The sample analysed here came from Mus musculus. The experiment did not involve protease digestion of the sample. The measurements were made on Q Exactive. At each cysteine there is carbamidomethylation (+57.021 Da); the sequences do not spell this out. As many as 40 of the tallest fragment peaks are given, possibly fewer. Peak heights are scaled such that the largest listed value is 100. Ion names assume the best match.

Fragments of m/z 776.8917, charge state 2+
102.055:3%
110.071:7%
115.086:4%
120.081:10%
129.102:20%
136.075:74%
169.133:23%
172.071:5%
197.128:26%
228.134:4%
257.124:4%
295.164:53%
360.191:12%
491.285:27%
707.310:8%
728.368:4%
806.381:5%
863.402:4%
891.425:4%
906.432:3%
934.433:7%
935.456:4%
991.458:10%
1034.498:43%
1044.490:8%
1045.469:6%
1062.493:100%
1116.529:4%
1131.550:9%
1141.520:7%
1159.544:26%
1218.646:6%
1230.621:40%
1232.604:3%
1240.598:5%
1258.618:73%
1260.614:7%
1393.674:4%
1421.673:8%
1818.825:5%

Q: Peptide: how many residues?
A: Residues: 15.

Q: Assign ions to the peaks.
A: 295.164 y2, 491.285 y4, 1218.646 y12, 172.071 b2, 707.310 b6, 806.381 b7, 863.402 b8, 934.433 b9, 991.458 b10, 1062.493 b11, 1159.544 b12, 1258.618 b13, 1421.673 b14, 1044.490 b11-H2O, 1045.469 b11-NH3, 1240.598 b13-H2O, 1034.498 a11, 1131.550 a12, 1230.621 a13, 1393.674 a14, 169.133 internal PV-CO, 197.128 internal PV, 228.134 internal VGA, 257.124 internal GAGA, 360.191 internal PVY, 102.055 imm. E, 136.075 imm. Y

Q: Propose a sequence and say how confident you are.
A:
* GNYSERVGAGAPVYL: 0.99

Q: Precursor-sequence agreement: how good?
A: Calculated m/z: 776.8914; error: +0.4 ppm.

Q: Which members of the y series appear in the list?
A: y2, y4 and y12.